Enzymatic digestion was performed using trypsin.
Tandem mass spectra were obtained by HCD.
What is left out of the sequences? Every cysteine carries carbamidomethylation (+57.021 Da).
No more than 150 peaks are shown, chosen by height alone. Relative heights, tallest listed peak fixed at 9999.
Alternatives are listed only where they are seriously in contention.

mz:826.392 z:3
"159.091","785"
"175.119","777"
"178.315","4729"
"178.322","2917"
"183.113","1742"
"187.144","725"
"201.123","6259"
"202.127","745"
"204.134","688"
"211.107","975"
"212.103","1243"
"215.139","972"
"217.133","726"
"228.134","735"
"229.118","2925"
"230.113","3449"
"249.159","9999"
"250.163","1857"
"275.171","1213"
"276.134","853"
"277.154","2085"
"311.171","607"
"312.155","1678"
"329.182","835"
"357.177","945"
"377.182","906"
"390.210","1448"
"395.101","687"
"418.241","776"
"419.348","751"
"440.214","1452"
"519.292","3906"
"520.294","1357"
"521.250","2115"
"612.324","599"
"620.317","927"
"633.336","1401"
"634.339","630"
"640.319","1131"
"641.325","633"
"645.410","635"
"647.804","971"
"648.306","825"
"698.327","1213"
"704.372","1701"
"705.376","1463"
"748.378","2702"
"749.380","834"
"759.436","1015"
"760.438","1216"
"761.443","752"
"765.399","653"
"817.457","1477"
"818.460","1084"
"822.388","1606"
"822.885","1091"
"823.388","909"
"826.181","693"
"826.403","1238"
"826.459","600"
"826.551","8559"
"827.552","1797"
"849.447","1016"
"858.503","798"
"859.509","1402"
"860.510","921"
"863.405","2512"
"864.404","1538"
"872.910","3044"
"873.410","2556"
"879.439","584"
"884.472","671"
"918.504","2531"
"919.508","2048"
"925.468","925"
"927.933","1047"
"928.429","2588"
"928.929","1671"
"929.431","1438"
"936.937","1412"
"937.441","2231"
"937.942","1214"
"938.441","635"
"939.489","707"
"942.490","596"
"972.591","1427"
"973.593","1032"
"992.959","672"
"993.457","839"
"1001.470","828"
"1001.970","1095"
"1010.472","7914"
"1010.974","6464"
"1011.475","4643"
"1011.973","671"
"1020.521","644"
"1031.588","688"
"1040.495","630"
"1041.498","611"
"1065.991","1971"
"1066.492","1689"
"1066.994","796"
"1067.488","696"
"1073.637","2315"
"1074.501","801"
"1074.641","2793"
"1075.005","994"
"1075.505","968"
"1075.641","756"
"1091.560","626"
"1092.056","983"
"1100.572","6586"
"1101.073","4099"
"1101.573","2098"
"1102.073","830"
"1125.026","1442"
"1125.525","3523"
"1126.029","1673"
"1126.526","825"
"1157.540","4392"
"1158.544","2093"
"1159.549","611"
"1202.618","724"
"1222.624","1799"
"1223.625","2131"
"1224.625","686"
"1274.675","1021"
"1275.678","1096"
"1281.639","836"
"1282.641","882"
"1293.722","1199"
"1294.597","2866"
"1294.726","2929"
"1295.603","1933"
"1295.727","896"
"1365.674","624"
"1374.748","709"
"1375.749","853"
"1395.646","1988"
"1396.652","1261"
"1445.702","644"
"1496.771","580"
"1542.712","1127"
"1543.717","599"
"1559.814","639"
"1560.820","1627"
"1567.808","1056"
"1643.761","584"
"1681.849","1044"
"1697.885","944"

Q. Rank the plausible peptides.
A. EVTQFQTTFTHFFDQVMGASR
Confidence: high

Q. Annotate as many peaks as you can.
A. 175.12 [y1]; 390.21 [y4]; 521.25 [y5]; 620.32 [y6]; 748.38 [y7]; 863.41 [y8]; 1010.47 [y9]; 1157.54 [y10]; 1294.60 [y11]; 647.80 [y11^2]; 1395.65 [y12]; 698.33 [y12^2]; 1542.71 [y13]; 1643.76 [y14]; 822.39 [y14^2]; 872.91 [y15^2]; 936.94 [y16^2]; 1074.50 [y18^2]; 1125.03 [y19^2]; 229.12 [b2]; 927.93 [y16-H2O^2]; 928.43 [y16-NH3^2]; 1001.47 [y17-H2O^2]; 1065.99 [y18-NH3^2]; 211.11 [b2-H2O]; 312.16 [b3-H2O]; 440.21 [b4-H2O]; 201.12 [a2]; 311.17 [int(VTQ-H2O)]; 329.18 [int(VTQ)]; 377.18 [int(TQF)]; 202.13 [a2+i]; 648.31 [y11^2+i]; 749.38 [y7+i]; 822.89 [y14^2+i]; 823.39 [y14^2+2i]; 864.40 [y8+i]; 873.41 [y15^2+i]; 928.93 [y16-NH3^2+i]; 929.43 [y16-NH3^2+2i]; 937.44 [y16^2+i]; 937.94 [y16^2+2i]; 938.44 [y16^2+3i]; 1001.97 [y17-H2O^2+i]; 1011.48 [y9+i]; 1066.49 [y18-NH3^2+i]; 1066.99 [y18-NH3^2+2i]; 1067.49 [y18-NH3^2+3i]; 1075.01 [y18^2+i]; 1075.51 [y18^2+2i]; 1125.53 [y19^2+i]; 1126.03 [y19^2+2i]; 1126.53 [y19^2+3i]; 1158.54 [y10+i]; 1159.55 [y10+2i]; 1295.60 [y11+i]; 1396.65 [y12+i]; 1543.72 [y13+i]
Looks chimeric with: DIQGYTLVDLLGSVR (2+), giving 357.18 [b3]; 418.24 [y4]; 759.44 [y7]; 858.50 [y8]